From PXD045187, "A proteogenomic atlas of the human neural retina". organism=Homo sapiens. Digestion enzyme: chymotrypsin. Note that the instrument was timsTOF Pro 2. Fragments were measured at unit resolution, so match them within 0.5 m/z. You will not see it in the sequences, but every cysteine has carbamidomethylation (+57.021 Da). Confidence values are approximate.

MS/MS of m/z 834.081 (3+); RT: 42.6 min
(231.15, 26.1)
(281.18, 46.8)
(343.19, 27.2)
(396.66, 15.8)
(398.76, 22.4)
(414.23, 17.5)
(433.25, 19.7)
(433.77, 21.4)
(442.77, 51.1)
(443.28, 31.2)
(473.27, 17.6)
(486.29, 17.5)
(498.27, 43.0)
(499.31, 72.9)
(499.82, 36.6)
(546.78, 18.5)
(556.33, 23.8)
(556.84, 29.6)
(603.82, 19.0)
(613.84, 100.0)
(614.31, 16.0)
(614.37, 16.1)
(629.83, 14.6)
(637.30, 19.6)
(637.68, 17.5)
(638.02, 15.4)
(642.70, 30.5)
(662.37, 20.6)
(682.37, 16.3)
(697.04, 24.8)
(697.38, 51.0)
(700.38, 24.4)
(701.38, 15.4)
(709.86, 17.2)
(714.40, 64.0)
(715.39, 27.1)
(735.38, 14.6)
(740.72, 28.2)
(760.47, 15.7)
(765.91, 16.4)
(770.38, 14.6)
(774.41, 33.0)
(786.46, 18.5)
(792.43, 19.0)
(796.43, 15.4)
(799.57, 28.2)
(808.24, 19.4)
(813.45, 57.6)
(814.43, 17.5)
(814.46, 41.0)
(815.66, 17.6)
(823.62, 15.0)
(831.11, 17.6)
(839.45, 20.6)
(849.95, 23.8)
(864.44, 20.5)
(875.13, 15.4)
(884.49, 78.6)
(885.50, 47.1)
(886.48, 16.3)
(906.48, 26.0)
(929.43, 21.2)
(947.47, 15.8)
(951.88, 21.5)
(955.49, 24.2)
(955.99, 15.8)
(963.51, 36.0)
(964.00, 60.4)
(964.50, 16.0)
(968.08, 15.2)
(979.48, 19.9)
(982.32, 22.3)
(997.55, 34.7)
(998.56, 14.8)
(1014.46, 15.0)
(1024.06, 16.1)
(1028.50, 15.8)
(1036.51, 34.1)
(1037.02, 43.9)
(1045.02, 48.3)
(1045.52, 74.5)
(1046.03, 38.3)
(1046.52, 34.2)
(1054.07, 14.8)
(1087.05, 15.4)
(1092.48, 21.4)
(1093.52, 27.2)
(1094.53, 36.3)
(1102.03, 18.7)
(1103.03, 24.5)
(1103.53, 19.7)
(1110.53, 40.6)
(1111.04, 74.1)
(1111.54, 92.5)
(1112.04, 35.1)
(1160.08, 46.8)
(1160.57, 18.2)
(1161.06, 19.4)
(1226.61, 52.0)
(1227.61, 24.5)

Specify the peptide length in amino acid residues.
Residues: 22.

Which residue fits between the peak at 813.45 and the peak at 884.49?
gap=71.04; residue=alanine (A); residue mass=71.04

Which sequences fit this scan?
#1 NSGKVDIVAINDPFIDLNYMVY (confident, 99%)

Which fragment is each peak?
613.84,b12^2
1111.54,b11
884.49,b9
1045.52,b19^2
1111.04,b20^2
499.31,b10^2
714.40,b7
813.45,b8
1226.61,b12
442.77,b9^2
885.50,b9 iso1
281.18,y2
1160.08,b21^2
963.51,b18^2
997.55,b10
715.39,b7 iso1
231.15,a3
906.48,b17^2
1227.61,b12 iso1
556.33,b11^2
849.95,b16^2
662.37,b13^2
792.43,b15^2
486.29,b5
814.43,b8 iso1
796.43,b8-NH3
998.56,b10 iso1

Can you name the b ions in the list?
b5, b7, b8, b9, b10, b11, b12, b13, b15, b16, b17, b18, b19, b20 and b21.

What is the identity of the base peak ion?
m/z: 613.84 | Ion: b12^2 | Description: the first 12 residues (NSGKVDIVAIND), charge 2+

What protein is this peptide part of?
Glyceraldehyde-3-phosphate dehydrogenase (GAPDH, P04406), residues 24 to 45.